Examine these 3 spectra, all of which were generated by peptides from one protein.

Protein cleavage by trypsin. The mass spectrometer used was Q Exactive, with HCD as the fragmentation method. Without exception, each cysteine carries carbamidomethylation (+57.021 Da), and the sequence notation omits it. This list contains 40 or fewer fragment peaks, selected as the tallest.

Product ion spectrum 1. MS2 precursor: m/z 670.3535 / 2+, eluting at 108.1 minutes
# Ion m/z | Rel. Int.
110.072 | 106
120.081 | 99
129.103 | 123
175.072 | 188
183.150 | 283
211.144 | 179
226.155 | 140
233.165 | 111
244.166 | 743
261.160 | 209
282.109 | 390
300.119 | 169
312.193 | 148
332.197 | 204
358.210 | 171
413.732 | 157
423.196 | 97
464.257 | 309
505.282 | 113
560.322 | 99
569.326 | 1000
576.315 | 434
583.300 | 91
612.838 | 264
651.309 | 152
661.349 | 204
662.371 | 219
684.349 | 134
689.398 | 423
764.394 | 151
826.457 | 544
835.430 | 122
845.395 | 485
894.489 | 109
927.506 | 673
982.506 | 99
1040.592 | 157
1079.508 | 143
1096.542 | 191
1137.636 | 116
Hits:
- DSPITHIAFNPK, 0.99
Annotation: 244.166: y2+, 358.210: y3+, 505.282: y4+, 576.315: y5+, 689.398: y6+, 826.457: y7+, 413.732: y7++, 927.506: y8+, 464.257: y8++, 1040.592: y9+, 1137.636: y10+, 569.326: y10++, 612.838: y11++, 300.119: b3+, 651.309: b6+, 764.394: b7+, 835.430: b8+, 982.506: b9+, 1096.542: b10+, 129.103: y1-H2O+, 226.155: y2-H2O+, 560.322: y10-H2O++, 282.109: b3-H2O+, 1079.508: b10-NH3+, 175.072: a2+, 661.349: precursor-H2O++, 183.150: PI-CO internal, 211.144: PI internal, 312.193: PIT internal, 332.197: IAF internal, 110.072: imm. H, 120.081: imm. F

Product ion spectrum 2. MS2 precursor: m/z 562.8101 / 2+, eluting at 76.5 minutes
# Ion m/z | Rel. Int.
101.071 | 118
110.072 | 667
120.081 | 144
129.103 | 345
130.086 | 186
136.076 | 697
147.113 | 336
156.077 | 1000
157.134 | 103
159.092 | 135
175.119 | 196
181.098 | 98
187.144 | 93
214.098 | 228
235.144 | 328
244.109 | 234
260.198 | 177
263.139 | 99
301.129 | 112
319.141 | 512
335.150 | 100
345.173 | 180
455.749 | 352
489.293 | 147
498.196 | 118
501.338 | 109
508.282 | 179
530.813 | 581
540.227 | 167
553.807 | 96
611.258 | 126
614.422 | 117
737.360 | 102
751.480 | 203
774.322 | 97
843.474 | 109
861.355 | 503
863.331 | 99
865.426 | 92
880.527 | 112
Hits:
- M[+15.9949]PEHLLQLK, 0.99
Annotation: 147.113: y1+, 260.198: y2+, 501.338: y4+, 614.422: y5+, 751.480: y6+, 880.527: y7+, 489.293: y8++, 737.360: b6+, 865.426: b7+, 129.103: y1-H2O+, 130.086: y1-NH3+, 181.098: b2-CH4SO+, 530.813: precursor-CH4SO++, 553.807: precursor-H2O++, 101.071: imm. Q, 110.072: imm. H

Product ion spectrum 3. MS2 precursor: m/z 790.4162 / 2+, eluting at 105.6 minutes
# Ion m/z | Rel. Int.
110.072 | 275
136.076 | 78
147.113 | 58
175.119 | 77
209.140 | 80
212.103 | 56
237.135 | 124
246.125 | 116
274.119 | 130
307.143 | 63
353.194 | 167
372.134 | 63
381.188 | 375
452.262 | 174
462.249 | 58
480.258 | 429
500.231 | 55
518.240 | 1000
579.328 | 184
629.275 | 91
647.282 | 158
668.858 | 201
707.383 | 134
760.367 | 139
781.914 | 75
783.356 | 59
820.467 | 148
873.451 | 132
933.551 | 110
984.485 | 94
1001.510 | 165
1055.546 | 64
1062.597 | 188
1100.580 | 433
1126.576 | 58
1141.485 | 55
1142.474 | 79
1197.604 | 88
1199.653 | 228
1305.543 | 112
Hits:
- GSVHVVQLLEPGGCK, 0.99
Annotation: 147.113: y1+, 307.143: y2+, 518.240: y5+, 647.282: y6+, 760.367: y7+, 873.451: y8+, 1001.510: y9+, 1100.580: y10+, 1199.653: y11+, 668.858: y12++, 381.188: b4+, 480.258: b5+, 579.328: b6+, 707.383: b7+, 820.467: b8+, 933.551: b9+, 1062.597: b10+, 629.275: y6-H2O+, 984.485: y9-NH3+, 462.249: b5-H2O+, 353.194: a4+, 452.262: a5+, 209.140: VH-CO internal, 212.103: PGG internal, 237.135: VH internal, 372.134: PGGC internal, 110.072: imm. H

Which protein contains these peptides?
UTP4 small subunit processome component (UTP4, A0A8V0XWI9, Gallus gallus).

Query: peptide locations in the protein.
MPEHLLQLK (372-380), GSVHVVQLLEPGGCK (453-467), DSPITHIAFNPK (575-586).

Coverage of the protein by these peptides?
36 of the 684 residues, or 5%.